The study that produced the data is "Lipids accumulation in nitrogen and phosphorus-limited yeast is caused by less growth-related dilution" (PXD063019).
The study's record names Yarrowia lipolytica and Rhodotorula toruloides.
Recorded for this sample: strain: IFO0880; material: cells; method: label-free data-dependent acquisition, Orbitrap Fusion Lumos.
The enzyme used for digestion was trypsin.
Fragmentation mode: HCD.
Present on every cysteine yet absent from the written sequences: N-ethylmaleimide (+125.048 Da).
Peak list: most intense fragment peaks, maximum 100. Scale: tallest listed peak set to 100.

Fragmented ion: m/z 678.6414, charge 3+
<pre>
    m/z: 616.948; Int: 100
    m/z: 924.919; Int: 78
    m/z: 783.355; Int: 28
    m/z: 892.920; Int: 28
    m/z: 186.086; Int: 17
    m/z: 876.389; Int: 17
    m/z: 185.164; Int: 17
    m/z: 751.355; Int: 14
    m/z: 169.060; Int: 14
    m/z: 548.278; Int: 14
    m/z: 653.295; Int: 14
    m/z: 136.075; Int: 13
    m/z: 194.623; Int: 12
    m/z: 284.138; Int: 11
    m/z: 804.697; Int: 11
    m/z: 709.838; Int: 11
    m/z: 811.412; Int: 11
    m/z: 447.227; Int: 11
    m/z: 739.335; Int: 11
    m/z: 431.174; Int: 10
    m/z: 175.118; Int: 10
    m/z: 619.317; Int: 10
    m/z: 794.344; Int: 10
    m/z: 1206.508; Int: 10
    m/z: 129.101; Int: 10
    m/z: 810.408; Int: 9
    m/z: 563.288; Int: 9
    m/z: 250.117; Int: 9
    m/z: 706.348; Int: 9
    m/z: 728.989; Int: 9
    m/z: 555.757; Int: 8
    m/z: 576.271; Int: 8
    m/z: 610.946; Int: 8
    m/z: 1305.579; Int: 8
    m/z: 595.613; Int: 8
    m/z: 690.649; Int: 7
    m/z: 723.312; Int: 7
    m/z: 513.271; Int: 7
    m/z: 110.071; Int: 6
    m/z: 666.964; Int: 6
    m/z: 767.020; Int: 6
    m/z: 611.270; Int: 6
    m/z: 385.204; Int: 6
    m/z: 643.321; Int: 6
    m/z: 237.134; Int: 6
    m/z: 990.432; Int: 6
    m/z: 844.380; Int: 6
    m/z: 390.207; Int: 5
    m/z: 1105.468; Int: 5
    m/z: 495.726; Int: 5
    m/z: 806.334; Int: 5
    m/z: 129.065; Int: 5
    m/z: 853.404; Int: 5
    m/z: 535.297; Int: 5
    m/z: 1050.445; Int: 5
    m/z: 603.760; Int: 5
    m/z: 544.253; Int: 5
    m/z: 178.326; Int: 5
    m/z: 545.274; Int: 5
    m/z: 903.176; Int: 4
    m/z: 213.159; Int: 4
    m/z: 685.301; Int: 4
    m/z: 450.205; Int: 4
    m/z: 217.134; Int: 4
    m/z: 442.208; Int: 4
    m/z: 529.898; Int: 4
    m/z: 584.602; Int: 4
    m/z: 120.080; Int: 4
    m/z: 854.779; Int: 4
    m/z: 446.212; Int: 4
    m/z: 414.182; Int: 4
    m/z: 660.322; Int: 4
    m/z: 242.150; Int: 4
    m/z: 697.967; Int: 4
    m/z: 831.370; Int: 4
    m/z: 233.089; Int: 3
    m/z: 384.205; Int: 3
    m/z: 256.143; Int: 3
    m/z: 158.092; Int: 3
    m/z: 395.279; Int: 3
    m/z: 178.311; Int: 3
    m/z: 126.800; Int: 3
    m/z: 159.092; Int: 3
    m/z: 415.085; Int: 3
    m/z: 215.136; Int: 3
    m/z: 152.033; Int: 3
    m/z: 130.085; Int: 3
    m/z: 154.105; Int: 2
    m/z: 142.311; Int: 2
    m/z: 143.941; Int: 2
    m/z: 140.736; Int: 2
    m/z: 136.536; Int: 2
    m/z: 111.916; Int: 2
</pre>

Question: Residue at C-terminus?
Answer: Arginine [R].

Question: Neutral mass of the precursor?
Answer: Neutral mass: 2032.902 Da; formula: (m/z − 1.00728) × 3.

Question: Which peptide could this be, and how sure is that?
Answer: GQPWM[+15.9949]IVTDHNYGEGSAR - 98%

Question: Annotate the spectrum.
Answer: [(175.118, "y1"), (390.207, "y4"), (576.271, "y6"), (739.335, "y7"), (990.432, "y9"), (495.726, "y9²⁺"), (1105.468, "y10"), (1206.508, "y11"), (603.760, "y11²⁺"), (1305.579, "y12"), (653.295, "y12²⁺"), (709.838, "y13²⁺"), (783.355, "y14²⁺"), (876.389, "y15²⁺"), (924.919, "y16²⁺"), (616.948, "y16³⁺"), (186.086, "b2"), (751.355, "y14-CH4SO²⁺"), (892.920, "y16-CH4SO²⁺"), (169.060, "b2-NH3"), (810.408, "b7-H2O"), (158.092, "a2"), (431.174, "internal-PWM[+15.9949]"), (643.321, "internal-PWM[+15.9949]IV"), (110.071, "imm. H"), (136.075, "imm. Y"), (159.092, "imm. W")]